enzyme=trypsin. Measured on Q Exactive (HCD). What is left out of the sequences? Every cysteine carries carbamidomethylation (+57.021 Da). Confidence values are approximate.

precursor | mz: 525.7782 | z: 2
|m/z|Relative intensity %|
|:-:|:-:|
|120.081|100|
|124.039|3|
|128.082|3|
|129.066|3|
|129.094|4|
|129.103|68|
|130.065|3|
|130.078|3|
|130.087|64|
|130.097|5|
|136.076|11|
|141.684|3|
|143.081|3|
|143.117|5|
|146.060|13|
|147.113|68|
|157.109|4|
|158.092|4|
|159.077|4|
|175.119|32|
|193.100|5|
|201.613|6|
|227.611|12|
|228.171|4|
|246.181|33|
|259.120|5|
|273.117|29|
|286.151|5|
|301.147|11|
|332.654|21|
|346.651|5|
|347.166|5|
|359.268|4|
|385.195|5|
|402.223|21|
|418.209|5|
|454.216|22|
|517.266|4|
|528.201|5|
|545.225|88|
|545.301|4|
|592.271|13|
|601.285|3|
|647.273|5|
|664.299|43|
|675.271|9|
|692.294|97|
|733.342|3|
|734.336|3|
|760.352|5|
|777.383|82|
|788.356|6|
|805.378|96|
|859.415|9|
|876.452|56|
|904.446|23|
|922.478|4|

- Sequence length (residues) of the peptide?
  Length: 8 residues.

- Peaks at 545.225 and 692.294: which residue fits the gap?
  The two peaks differ by 147.069; this matches phenylalanine (F), residue mass 147.068.

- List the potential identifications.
  RNNCFLVK, very high

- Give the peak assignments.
  imm F 120.081, y1-H2O 129.103, y1-NH3 130.087, y1 147.113, y2-H2O 228.171, y2 246.181, b4++ 273.117, b5++ 346.651, y3 359.268, b3 385.195, precursor-NH3++ 517.266, b4-NH3 528.201, b4 545.225, a5 664.299, b5-NH3 675.271, b5 692.294, a6 777.383, b6-NH3 788.356, b6 805.378, a7 876.452, b7 904.446

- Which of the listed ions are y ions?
  y1, y2 and y3.

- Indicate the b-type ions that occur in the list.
  b3, b4, b5, b6 and b7.

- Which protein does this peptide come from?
  Large ribosomal subunit protein eL28y (RPL28C, Q9M0E2), residues 15 to 22 (not unique: other genes encoding it, 1).

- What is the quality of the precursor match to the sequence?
  By calculation the m/z is 525.7793, which means an error of -2.1 ppm.